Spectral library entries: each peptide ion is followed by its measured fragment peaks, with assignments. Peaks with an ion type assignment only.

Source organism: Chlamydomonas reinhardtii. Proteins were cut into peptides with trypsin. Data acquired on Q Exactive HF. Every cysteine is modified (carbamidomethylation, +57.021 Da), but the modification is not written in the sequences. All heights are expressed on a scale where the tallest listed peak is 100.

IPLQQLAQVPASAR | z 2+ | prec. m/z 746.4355
175.1192/16 [y1],183.1493/6 [a2],211.1437/8 [b2],339.2017/14 [PLQ internal],467.2595/13 [PLQQ internal],501.2764/27 [y5],580.3427/14 [b5],600.3405/12 [y6]
728.3984/37 [y7],799.4407/100 [y8],912.5189/82 [y9],1040.5798/59 [y10],1168.6337/53 [y11]
Conf.: 99%